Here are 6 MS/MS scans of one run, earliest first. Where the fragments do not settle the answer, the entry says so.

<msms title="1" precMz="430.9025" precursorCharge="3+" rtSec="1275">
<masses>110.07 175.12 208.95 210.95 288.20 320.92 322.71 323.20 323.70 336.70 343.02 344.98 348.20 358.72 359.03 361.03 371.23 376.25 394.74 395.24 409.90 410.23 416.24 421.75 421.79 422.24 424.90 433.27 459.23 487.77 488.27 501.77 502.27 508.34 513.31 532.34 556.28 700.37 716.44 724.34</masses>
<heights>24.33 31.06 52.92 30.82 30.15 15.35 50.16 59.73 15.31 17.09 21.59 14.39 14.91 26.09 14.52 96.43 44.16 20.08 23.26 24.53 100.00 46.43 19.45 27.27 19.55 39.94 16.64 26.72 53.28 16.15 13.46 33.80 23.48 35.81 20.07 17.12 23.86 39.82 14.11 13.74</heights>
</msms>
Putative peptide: [TMTpro]-GPGEMPEIR with an M+1 precursor, low, 60%
Ion assignments:
y1: 175.12
y2: 288.20
y5++ or b4++: 323.20
y7++: 416.24
prec-H2O+++: 424.90
b2: 459.23
a3: 488.27
b7++: 501.77

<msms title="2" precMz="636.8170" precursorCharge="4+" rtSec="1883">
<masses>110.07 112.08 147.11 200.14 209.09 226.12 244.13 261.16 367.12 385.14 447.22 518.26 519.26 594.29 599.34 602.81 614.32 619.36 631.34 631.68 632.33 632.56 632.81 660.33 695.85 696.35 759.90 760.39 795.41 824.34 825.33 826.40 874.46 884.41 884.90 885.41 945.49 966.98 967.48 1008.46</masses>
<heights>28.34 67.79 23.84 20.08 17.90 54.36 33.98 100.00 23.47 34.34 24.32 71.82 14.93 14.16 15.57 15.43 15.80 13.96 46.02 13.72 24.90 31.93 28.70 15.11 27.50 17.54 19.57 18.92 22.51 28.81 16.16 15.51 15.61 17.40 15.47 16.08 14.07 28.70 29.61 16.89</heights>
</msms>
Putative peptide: unknown

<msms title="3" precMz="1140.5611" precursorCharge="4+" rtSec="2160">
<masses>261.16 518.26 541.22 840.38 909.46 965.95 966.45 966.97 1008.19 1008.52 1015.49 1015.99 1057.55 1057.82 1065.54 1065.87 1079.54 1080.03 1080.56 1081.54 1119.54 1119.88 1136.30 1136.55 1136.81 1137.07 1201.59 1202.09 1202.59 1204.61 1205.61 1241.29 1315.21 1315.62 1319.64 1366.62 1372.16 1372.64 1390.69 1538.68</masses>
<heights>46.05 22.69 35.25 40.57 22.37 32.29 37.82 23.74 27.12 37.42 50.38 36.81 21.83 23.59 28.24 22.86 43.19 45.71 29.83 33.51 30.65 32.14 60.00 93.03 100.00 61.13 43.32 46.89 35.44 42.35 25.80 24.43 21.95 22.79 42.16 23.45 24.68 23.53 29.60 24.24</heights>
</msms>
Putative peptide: [TMTpro]-GGHQM[Oxidation]VIDVQTETVYLFGGWDGTQDLADFWAYSVK[TMTpro] with an M+1 precursor, very low, 25% / [TMTpro]-GGHQM[Oxidation]VIDVQTETVYLFGGWDGTQ[Deamidated]DLADFWAYSVK[TMTpro], very low, 15% / [TMTpro]-GGHQ[Deamidated]M[Oxidation]VIDVQTETVYLFGGWDGTQDLADFWAYSVK[TMTpro], very low, 10% / [TMTpro]-GGHQM[Oxidation]VIDVQ[Deamidated]TETVYLFGGWDGTQDLADFWAYSVK[TMTpro], very low, 10%
Ion assignments (best match):
y6: 1057.82
b17++: 1119.88
y7: 1204.61
y7 isotope: 1205.61
y8: 1319.64
y21++: 1372.16
y9: 1390.69

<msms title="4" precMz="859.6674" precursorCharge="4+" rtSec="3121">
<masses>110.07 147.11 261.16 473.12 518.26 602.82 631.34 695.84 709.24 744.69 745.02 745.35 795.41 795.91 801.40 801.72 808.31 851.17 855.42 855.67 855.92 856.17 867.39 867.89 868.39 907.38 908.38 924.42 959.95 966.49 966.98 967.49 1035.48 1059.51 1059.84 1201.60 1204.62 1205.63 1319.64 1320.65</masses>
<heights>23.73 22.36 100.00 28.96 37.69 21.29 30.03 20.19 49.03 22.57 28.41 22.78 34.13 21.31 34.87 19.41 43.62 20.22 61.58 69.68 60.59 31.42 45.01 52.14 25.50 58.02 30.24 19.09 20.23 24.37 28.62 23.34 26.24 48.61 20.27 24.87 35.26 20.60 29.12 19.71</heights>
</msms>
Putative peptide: [TMTpro]-M[Oxidation]NDLTYFVLAAETESDMDEWIHTLNR with an M+1 precursor, very low, 25% / [TMTpro]-QVFESDEAPDGNSYQDDQDDLK[TMTpro]RR, very low, 15%
Ion assignments (best match):
Imm-H: 110.07
b10++: 745.02
b14++: 959.95

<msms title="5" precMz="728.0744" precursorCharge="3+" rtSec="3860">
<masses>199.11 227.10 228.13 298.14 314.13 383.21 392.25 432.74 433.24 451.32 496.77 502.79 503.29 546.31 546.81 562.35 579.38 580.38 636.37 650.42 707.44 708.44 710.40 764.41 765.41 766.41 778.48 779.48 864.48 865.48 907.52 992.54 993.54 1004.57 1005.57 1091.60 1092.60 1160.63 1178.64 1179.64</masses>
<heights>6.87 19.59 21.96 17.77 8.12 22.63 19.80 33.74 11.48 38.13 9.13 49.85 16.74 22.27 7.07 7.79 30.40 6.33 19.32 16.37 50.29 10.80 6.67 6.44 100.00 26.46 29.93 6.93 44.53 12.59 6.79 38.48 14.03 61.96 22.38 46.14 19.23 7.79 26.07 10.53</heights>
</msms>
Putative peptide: [TMTpro]-FLLSVVQSYFVYWAR, very low, 30%
Ion assignments:
y2-H2O: 228.13
y4++: 298.14
b4++: 383.21
b5++: 432.74
y7++: 502.79
y8++ or b7++: 546.31
a3: 650.42
b4: 765.41
b4 isotope: 766.41
b5: 864.48
b5 isotope: 865.48
b14++ or y7: 1004.57
b7: 1091.60
b7 isotope: 1092.60
b8-H2O: 1160.63
b8: 1178.64
b8 isotope: 1179.64

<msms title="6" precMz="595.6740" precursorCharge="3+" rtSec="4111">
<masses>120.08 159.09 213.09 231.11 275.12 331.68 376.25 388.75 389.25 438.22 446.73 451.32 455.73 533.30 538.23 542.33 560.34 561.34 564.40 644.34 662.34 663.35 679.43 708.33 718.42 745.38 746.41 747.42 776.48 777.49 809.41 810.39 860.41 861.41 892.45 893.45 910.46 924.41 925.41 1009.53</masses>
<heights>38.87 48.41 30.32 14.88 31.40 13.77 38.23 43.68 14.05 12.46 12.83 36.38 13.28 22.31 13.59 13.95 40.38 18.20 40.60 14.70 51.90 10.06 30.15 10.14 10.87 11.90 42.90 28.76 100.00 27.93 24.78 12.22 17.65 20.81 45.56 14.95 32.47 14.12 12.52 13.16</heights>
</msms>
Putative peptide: [TMTpro]-RSLSGSSPC[Carbamidomethyl]PK[TMTpro] with an M+1 precursor, medium, 65%
Ion assignments:
b1++: 231.11
b2++ or y2++: 275.12
b3++: 331.68
y5++ or b6++: 446.73
y1: 451.32
b3-NH3: 644.34
y10++: 662.34
y3: 708.33
y5 or b6: 892.45

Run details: In terms of species, the sample is from Homo sapiens. Recorded for this sample: strain: BT245; material: cells; genotype: H3K27M mutant (parental); health: diffuse midline glioma, H3K27-altered; treatment: untreated; medium: tumour stem medium; extract: HLA class I immunoprecipitation (W6/32). The peptides come from proteins digested with trypsin. Precursors were fragmented using HCD; instrument: Orbitrap Exploris 480. Fragment tolerance: 0.5 m/z.